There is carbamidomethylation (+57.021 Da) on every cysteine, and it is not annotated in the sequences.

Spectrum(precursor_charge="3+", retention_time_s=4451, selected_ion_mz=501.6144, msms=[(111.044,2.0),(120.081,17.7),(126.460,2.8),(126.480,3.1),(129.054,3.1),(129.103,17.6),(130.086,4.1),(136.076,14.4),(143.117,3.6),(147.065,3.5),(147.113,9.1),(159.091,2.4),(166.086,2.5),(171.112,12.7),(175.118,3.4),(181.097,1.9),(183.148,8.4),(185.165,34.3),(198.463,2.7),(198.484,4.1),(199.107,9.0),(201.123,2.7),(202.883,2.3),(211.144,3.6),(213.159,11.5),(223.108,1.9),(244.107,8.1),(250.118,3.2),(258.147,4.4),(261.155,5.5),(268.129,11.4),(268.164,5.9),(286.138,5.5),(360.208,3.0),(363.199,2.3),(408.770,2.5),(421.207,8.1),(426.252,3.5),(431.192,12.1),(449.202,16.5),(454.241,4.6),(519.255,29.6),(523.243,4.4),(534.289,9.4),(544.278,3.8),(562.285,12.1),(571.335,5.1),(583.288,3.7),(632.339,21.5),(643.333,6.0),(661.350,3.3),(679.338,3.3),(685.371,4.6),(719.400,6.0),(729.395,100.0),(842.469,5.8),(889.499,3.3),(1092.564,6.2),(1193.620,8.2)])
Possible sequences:
- IVPTSYLPLGWEK | secure, 99%
Modifications: none
Precursor mass error: +2.2 ppm
Explained intensity: 74%
Observed mass: 1501.821 Da
Explained peaks: 129.10 = y_1-H2O | 130.09 = y_1-NH3 | 136.08 = Imm-Y | 143.12 = internal LG-CO | 147.11 = y_1 | 159.09 = Imm-W | 171.11 = internal LG | 181.10 = internal PT-H2O | 183.15 = internal LP-CO | 185.17 = a_2 | 199.11 = internal PT | 211.14 = internal LP | 213.16 = b_2 | 223.11 = y_3-NH3++ | 244.11 = internal GW | 258.15 = y_2-H2O | 268.13 = internal PTS-H2O | 268.16 = internal PLG | 286.14 = internal PTS | 449.20 = internal PTSY | 454.24 = internal PLGW | 519.26 = y_4 | 562.29 = internal PTSYL | 583.29 = internal PLGWE | 632.34 = y_5 | 661.35 = b_6 | 729.40 = y_6 | 842.47 = y_7 | 1092.56 = y_9 | 1193.62 = y_10

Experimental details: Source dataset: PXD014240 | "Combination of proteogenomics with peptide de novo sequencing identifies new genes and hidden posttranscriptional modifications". The material is from Sordaria macrospora. Sample conditions: strain: R19027 (wild type); genotype: wild type; genome: PRJNA391581; material: mycelium; time: 7 days; medium: BMM liquid medium; method: trypsin digestion, pH 8. Digestion enzyme: trypsin.